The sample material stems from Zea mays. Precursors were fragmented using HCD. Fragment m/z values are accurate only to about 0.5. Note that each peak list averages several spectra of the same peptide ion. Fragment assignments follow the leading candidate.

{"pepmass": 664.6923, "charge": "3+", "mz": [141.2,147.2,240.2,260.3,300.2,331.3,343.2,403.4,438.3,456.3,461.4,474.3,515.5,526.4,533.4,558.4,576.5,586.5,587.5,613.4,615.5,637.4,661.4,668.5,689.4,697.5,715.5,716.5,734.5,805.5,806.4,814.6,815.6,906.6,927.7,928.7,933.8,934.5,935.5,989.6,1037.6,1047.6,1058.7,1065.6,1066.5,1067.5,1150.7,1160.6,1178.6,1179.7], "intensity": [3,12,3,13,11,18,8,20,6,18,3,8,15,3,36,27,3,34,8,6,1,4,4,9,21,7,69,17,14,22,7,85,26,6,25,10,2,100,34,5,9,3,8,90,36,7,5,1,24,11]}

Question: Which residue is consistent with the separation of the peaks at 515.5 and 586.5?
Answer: A gap of 71.0 fits alanine (A), residue mass 71.0.

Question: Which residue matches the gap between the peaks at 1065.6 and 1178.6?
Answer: The step is 113.0; leucine or isoleucine (L/I) has residue mass 113.1 and matches it.

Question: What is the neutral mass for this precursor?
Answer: Applying (m/z − 1.00728) × 3 yields 1991.055 Da.

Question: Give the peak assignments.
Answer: [(934.5, "b9"), (1065.6, "b10"), (814.6, "y8"), (715.5, "y7"), (1066.5, "b10 isotope"), (533.4, "b10^2+"), (935.5, "b9 isotope"), (586.5, "y6"), (815.6, "y8 isotope"), (927.7, "y9"), (1178.6, "b11"), (805.5, "b8"), (403.4, "b8^2+"), (331.3, "y3"), (456.3, "b5-H2O"), (716.5, "y7 isotope"), (515.5, "y5"), (734.5, "b7"), (260.3, "y2"), (147.2, "y1"), (1179.7, "b11 isotope"), (928.7, "y9 isotope"), (587.5, "y6 isotope"), (474.3, "b5"), (1058.7, "y10"), (697.5, "y7-H2O"), (806.4, "b8 isotope"), (141.2, "a2"), (240.2, "b3"), (1047.6, "b10-H2O"), (1160.6, "b11-H2O")]

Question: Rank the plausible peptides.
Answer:
1) PAAHPPYAEMIVEAIAALK: 0.99

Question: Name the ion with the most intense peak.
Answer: m/z 934.5 is due to b9, that is, the first 9 residues (PAAHPPYAE), charge 1+.

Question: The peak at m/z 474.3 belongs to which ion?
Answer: For m/z 474.3, the assignment is b5: the first 5 residues (PAAHP), charge 1+.

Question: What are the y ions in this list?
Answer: y1, y2, y3, y5, y6, y7, y8, y9 and y10.